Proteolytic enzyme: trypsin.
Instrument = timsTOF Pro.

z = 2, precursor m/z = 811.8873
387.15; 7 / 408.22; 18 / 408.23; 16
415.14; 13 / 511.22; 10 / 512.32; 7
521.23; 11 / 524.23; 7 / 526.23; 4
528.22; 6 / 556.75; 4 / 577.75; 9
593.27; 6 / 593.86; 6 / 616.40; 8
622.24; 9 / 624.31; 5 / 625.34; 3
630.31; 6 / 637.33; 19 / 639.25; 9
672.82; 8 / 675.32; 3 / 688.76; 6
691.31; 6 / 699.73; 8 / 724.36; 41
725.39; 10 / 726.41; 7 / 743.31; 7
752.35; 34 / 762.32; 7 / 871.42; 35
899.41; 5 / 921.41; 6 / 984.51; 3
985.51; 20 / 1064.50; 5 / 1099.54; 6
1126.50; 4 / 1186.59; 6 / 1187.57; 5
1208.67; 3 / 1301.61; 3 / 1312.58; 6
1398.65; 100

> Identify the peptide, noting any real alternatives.
1) [Gln->pyro-Glu]-QIPDSDLFSSAAFGGK (99%)

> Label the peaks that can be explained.
408.22 y4; 637.33 y7; 724.36 y8; 871.42 y9; 984.51 y10; 1099.54 y11; 1186.59 y12; 1301.61 y13; 1398.65 y14; 524.23 b5; 639.25 b6; 752.35 b7; 899.41 b8; 691.31 y14-NH3^2; 622.24 b6-NH3; 1126.50 b11-H2O; 415.14 internal PDSD

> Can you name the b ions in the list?
b5, b6, b7 and b8.

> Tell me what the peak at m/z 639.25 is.
What appears at m/z 639.25 is b6, namely the first 6 residues (QIPDSD), charge 1+.

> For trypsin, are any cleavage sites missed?
None present.